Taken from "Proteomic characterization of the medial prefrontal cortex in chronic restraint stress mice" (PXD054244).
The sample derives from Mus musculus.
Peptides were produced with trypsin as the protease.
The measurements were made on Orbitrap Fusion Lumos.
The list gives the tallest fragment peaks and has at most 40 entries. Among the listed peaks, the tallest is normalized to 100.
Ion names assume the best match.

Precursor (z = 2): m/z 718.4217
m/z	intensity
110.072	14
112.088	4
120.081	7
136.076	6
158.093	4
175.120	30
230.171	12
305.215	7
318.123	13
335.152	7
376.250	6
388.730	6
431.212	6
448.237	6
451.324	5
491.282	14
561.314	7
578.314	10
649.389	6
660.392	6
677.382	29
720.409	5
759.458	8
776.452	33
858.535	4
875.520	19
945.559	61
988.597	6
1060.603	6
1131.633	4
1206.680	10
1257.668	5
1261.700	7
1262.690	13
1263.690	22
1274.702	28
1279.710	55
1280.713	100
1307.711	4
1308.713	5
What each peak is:
175.120 → y1 +R
335.152 → y2 +C(+57.02)
448.237 → y3 +L
561.314 → y4 +L
660.392 → y5 +V
759.458 → y6 +V
858.535 → y7 +V
945.559 → y8 +S
376.250 → b1 +(+304.21)-A
491.282 → b2 +D
578.314 → b3 +S
677.382 → b4 +V
776.452 → b5 +V
875.520 → b6 +V
988.597 → b7 +L
158.093 → y1-NH3
318.123 → y2-NH3
431.212 → y3-NH3
649.389 → a4
112.088 → imm. R-NH3
305.215 → tag ion
Putative IDs: {"(+304.21)-ADSVVVLLC(+57.02)R": "confident"}
Modifications: a TMTpro tag on the N-terminus and carbamidomethylation on C9; Mass error: +6.9 ppm; Intensity explained: 48%; Bond coverage: 9 of 9; Source protein: Regulator of nonsense transcripts 1 (Upf1, Q9EPU0); Position in protein: 196-205; Observed mass: 1434.829 Da; Residues whose order the peaks leave open: none